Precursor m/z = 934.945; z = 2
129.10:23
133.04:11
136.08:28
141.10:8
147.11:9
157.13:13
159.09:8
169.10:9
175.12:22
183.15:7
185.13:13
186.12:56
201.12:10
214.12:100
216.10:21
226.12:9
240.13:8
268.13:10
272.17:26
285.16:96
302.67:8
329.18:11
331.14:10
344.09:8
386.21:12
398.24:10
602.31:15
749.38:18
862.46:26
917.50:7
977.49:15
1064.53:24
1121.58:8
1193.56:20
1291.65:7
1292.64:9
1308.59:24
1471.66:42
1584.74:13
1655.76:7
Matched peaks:
175.12 → y_1
272.17 → y_2
386.21 → y_3
602.31 → y_5
749.38 → y_6
862.46 → y_7
977.49 → y_8
1064.53 → y_9
1193.56 → y_10
1308.59 → y_11
1471.66 → y_12
1584.74 → y_13
1655.76 → y_14
214.12 → b_2
285.16 → b_3
398.24 → b_4
268.13 → b_3-NH3
186.12 → a_2
157.13 → int(AI-CO)
185.13 → int(AI)
331.14 → int(CLN)
136.08 → imm Y
Leading candidate: NVAIYDESDLFCLNPR
Match confidence: almost certain
Other candidates: none found
Modifications: none
Organism: Echinococcus multilocularis
Order not shown by the fragments: N1-V2, C12-L13

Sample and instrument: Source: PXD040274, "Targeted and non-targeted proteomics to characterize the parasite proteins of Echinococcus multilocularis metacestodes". Species of origin: Echinococcus multilocularis. enzyme=trypsin. The spectra were recorded with HCD fragmentation.